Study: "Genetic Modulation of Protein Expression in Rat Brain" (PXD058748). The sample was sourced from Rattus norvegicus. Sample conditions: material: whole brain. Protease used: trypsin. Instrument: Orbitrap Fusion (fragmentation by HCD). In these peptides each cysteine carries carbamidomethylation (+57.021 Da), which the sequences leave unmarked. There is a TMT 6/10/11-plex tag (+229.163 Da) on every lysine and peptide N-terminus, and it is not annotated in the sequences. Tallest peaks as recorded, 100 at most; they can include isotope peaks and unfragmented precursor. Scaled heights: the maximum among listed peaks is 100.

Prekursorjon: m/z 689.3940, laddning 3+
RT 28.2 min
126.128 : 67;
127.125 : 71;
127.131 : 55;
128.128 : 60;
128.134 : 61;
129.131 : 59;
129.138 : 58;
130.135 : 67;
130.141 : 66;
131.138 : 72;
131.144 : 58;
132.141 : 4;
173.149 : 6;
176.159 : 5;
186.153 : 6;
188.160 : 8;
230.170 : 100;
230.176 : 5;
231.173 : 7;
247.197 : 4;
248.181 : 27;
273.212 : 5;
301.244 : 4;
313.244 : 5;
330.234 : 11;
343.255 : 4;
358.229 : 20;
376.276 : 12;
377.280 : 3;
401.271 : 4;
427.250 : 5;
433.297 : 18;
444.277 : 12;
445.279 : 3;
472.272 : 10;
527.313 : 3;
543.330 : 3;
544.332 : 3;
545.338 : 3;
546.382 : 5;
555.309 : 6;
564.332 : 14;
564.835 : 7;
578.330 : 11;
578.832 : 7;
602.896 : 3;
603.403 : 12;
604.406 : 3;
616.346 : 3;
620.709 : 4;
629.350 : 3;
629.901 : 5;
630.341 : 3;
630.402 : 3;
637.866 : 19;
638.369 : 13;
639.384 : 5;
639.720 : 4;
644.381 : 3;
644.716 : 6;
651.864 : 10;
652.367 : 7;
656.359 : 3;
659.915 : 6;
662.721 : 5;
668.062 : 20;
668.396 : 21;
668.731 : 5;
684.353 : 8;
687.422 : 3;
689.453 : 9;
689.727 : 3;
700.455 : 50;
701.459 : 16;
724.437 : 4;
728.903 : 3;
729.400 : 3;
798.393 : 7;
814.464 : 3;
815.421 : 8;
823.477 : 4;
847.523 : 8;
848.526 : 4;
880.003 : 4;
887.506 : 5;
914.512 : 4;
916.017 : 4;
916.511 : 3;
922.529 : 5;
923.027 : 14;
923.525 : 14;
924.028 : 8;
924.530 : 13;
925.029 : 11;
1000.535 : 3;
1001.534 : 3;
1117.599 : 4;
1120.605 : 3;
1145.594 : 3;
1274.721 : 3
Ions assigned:
376.276	y1 +K
433.297	y2 +G
546.382	y3 +L
603.403	y4 +G
700.455	y5 +P
847.523	y6 +F
602.896	y7^2 +K
659.915	y8^2 +N
724.437	y9^2 +E
358.229	b1 +Q
472.272	b2 +N
555.309	b3-CH4SO
684.353	b4-CH4SO
798.393	b5-CH4SO
330.234	a1
444.277	a2
668.062	prec-CH4SO^3
230.170	tag ion
126.128	reporter ion
127.125	reporter ion
127.131	reporter ion
128.128	reporter ion
128.134	reporter ion
129.131	reporter ion
129.138	reporter ion
130.135	reporter ion
130.141	reporter ion
131.138	reporter ion
131.144	reporter ion
132.141	reporter ion+i
231.173	tag ion+i
377.280	y1+i
445.279	a2+i
604.406	y4+i
668.396	prec-CH4SO^3+i
668.731	prec-CH4SO^3+2i
701.459	y5+i
848.526	y6+i
Candidate: QNM(+15.99)ENKFPGLGK
Match confidence: 99%
Chemical formula: C83[13C]12H155N20[15N]3O25S; Monoisotopic mass: 2065.1599 Da; Mass error: +0.1 ppm; Explained intensity: 74%; Bonds covered: 11 of 11; Protein match: inositol-1,4-bisphosphate 1-phosphatase (Inpp1, A0ABK0LV86); Location: 110-121; Precursor neutral mass: 2065.160 Da